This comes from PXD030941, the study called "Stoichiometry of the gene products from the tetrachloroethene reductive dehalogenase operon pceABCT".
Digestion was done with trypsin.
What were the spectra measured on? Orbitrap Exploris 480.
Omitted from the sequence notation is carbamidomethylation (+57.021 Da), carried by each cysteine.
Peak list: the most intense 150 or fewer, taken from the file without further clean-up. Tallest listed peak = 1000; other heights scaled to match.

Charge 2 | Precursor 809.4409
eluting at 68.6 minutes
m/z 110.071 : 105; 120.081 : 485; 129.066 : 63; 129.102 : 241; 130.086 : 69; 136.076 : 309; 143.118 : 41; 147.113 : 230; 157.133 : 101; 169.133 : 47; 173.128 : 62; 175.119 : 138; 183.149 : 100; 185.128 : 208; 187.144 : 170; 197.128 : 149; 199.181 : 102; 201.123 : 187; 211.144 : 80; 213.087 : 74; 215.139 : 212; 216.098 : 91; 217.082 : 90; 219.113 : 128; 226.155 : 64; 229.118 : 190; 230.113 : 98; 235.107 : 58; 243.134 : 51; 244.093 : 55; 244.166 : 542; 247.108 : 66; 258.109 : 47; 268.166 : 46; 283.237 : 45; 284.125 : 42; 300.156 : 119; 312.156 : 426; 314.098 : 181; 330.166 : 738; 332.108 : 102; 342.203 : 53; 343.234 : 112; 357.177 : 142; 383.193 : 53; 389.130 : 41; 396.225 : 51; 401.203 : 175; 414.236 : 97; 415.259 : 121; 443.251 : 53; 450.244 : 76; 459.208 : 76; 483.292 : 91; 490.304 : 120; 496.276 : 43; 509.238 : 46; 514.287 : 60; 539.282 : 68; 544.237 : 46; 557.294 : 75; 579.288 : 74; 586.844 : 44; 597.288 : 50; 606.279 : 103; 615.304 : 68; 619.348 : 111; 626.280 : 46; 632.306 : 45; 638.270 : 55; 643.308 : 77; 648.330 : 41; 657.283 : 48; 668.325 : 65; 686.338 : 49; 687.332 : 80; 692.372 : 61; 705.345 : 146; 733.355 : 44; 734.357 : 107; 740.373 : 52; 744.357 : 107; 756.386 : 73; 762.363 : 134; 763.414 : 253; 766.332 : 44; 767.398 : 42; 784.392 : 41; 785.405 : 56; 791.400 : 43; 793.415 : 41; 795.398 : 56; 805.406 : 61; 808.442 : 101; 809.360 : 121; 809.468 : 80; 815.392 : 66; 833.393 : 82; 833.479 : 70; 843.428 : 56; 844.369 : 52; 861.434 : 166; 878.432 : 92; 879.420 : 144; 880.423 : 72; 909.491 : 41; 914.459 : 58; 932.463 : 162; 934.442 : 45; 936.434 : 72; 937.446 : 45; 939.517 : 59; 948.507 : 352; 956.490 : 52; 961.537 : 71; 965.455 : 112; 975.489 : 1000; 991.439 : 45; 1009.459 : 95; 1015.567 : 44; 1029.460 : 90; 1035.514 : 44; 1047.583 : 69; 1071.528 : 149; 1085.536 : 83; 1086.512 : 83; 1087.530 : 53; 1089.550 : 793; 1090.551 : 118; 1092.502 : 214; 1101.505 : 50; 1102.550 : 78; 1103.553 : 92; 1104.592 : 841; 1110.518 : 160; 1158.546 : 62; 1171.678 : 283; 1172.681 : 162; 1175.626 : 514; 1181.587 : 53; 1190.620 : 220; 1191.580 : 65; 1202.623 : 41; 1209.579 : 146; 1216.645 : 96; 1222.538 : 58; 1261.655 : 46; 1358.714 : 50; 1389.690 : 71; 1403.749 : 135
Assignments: 147.113 [y1 +K]; 244.166 [y2 +P]; 343.234 [y3 +V]; 490.304 [y4 +F]; 619.348 [y5 +E]; 833.479 [y7 +TI]; 948.507 [y8 +D]; 1047.583 [y9 +V]; 1104.592 [y10 +G]; 1175.626 [y11 +A]; 1403.749 [y13 +DL]; 215.139 [b2 +LT]; 330.166 [b3 +D]; 443.251 [b4 +L]; 514.287 [b5 +A]; 785.405 [b8 +GVD]; 129.102 [y1-H2O]; 130.086 [y1-NH3]; 226.155 [y2-H2O]; 197.128 [b2-H2O]; 312.156 [b3-H2O]; 496.276 [b5-H2O]; 767.398 [b8-H2O]; 187.144 [a2]; 415.259 [a4]; 300.156 [DLA internal]; 357.177 [DLAG internal]; 401.203 [TDLA internal]; 459.208 [DTIE internal]; 120.081 [F immonium]
Candidate: LTDLAGVDTIEFVPK 99%
Theoretical neutral mass: 1616.8661 Da
Mass error: +0.7 ppm
Matched intensity: 35%
Bonds covered: 12 of 14
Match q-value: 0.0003
Precursor neutral mass: 1616.867 Da
Residues the ladder does not order: L1-T2, T9-I10
Probably co-isolated: KMGDTVTFETVIQPDALEFQR, charge 3, m/z 809.07; its peaks: 175.119 [y1]; 450.244 [y3]; 579.288 [y4]; 632.306 [b6]; 692.372 [y5]; 733.355 [b7]; 763.414 [y6]; 878.432 [y7]; 880.423 [b8]; 975.489 [y8]; 1103.553 [y9]; 1110.518 [b10]; 1209.579 [b11]